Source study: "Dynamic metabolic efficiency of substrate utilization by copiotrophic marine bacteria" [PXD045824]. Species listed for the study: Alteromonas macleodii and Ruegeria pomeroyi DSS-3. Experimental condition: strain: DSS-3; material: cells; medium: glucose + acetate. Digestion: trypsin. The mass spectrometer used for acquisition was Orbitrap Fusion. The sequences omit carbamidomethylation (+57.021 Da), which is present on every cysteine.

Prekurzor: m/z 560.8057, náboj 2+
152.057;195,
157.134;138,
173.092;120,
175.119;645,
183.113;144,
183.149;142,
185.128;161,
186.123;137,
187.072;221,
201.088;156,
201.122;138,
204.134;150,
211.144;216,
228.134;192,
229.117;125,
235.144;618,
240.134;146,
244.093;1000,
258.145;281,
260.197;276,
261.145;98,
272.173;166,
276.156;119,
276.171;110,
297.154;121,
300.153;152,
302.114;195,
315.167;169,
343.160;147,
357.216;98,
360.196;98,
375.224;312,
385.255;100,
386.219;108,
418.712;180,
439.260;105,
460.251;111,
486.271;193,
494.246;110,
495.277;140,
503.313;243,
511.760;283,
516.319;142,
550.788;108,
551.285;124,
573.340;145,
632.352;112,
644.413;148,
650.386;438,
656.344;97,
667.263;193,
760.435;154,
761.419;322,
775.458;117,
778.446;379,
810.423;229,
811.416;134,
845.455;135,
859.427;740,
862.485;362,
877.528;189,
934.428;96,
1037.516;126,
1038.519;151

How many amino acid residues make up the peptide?
Length: 10 residues.

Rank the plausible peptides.
  GGEVQFKVEK: secure

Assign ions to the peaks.
b3 244.09, y2-H2O 258.15, y2 276.16, a4 315.17, b4 343.16, y3-H2O 357.22, y3 375.22, y7(2+) 439.26, y4 503.31, y5 650.39, y6-H2O 760.44, y6-NH3 761.42, y6 778.45, b8 845.46

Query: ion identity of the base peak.
The ion b3 accounts for m/z 244.093: the first 3 residues (GGE), charge 1+.